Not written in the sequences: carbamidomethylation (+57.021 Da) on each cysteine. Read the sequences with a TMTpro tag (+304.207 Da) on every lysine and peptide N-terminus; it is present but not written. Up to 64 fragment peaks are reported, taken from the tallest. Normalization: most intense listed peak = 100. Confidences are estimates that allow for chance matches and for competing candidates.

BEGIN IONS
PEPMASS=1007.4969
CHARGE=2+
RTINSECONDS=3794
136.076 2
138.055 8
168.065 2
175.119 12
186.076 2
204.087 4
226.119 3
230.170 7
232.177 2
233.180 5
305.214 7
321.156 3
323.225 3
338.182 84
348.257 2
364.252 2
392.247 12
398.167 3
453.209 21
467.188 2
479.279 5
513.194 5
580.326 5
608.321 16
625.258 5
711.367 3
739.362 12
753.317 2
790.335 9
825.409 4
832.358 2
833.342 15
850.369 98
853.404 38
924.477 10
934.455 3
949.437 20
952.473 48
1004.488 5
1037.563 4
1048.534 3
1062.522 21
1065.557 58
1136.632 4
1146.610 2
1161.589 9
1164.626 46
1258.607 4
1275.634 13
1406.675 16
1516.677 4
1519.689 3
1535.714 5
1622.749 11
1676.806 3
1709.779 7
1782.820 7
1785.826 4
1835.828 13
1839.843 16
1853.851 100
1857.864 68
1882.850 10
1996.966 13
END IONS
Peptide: SSEMNVLVPQGDDYR
Conf.: 99%
Modified residues: only the fixed ones
Elemental formula: C79[13C]7H137N21[15N]2O30S
Monoisotopic mass: 2012.9798 Da
Error: -0.3 ppm
Matched intensity: 68%
Source protein: Adenylyl cyclase-associated protein 2 (Cap2, P52481)
Peak annotations:
  136.076 imm. Y
  175.119 y1
  226.119 internal-PQ
  305.214 whole tag
  321.156 y2-17
  338.182 y2
  364.252 a1
  392.247 b1
  398.167 internal-PQGD
  453.209 y3
  479.279 b2
  513.194 internal-PQGDD
  580.326 a3
  608.321 b3
  625.258 y5
  711.367 a4
  739.362 b4
  753.317 y6
  825.409 a5
  832.358 y7-18
  833.342 y7-17
  850.369 y7
  853.404 b5
  924.477 a6
  934.455 b6-18
  949.437 y8
  952.473 b6
  1037.563 a7
  1048.534 b7-17
  1062.522 y9
  1065.557 b7
  1136.632 a8
  1146.610 b8-18
  1161.589 y10
  1164.626 b8
  1258.607 y11-17
  1275.634 y11
  1406.675 y12
  1535.714 y13
  1622.749 y14
  1676.806 b13

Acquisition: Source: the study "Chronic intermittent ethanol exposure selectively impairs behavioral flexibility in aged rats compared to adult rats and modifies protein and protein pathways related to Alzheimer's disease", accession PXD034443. The sample material stems from Rattus norvegicus. Experimental condition: material: hippocampus; time: aged (70 weeks old at start); tmt mix: ethanol gavage and water gavage rats; fraction: 18. The proteins were cleaved with trypsin. These spectra were measured on Q Exactive HF.